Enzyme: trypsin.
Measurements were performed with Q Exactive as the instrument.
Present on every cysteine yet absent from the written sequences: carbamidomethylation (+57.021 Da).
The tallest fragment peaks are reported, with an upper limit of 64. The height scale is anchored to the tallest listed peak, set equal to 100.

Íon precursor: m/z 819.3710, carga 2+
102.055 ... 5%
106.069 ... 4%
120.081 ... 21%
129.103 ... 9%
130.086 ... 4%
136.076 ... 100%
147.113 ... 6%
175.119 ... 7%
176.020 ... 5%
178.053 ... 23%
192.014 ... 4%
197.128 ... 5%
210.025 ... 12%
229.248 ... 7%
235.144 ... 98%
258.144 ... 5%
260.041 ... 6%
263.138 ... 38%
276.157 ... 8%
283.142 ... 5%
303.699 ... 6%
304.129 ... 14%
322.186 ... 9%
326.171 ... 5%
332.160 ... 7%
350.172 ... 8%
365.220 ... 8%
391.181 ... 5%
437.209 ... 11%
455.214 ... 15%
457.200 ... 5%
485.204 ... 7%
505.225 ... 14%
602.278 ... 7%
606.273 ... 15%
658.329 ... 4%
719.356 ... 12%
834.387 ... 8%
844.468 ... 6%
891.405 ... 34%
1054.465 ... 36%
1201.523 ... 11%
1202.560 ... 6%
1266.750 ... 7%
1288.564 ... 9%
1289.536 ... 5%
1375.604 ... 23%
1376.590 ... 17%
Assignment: YVSSFYGDLTNDEK
Estimated confidence: 99%
Close rivals: none in contention
Formula: C73H104N16O27; Monoisotopic mass: 1636.7257 Da; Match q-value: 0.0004; Measured neutral mass: 1636.727 Da
Peak labels:
147.113  y1
276.157  y2
391.181  y3
505.225  y4
606.273  y5
719.356  y6
834.387  y7
891.405  y8
1054.465  y9
1201.523  y10
1288.564  y11
1375.604  y12
263.138  b2
350.172  b3
437.209  b4
129.103  y1-H2O
130.086  y1-NH3
258.144  y2-H2O
332.160  b3-H2O
235.144  a2
485.204  int SSFY
102.055  Imm-E
120.081  Imm-F
136.076  Imm-Y